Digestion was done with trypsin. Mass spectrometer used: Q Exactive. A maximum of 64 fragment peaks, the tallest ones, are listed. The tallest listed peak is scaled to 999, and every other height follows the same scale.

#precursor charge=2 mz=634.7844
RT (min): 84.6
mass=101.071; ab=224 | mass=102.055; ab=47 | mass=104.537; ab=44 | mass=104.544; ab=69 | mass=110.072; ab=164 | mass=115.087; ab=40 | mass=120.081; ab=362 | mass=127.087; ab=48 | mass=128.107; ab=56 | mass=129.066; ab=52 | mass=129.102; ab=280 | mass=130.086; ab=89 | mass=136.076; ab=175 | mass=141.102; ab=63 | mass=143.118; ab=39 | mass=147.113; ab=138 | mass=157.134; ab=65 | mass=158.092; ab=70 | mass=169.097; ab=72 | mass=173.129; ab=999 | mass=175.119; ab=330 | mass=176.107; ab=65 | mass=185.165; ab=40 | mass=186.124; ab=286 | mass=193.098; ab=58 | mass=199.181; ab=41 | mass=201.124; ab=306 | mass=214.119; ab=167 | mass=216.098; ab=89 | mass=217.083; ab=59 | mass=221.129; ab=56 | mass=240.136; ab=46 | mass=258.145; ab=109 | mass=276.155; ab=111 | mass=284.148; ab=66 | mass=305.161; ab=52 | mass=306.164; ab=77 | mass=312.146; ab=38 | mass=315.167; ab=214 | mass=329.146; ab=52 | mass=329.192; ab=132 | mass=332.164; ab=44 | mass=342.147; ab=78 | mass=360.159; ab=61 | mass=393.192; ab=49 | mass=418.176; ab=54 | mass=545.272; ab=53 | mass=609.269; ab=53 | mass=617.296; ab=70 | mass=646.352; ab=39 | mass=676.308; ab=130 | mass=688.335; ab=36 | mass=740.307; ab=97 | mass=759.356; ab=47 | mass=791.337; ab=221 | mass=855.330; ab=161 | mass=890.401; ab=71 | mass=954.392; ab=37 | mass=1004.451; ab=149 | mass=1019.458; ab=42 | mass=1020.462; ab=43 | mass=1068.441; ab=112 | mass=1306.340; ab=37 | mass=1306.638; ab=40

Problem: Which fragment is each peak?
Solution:
- y1 +R, 175.119
- y3 +AM[Oxidation], 393.192
- y5 +TD, 609.269
- y6 +M, 740.307
- y7 +D, 855.330
- y9 +NV, 1068.441
- b2 +TV, 201.124
- b3 +N, 315.167
- y1-NH3, 158.092
- y3-CH4SO, 329.192
- y5-CH4SO, 545.272
- y6-CH4SO, 676.308
- y7-CH4SO, 791.337
- y8-CH4SO, 890.401
- y9-CH4SO, 1004.451
- a2, 173.129
- internal NVD, 329.146

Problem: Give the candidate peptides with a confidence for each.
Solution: TVNVDMTDAM[Oxidation]R
Estimated confidence: almost certain, 98%
Not ruled out: none found

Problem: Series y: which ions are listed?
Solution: y1, y3, y5, y6, y7 and y9.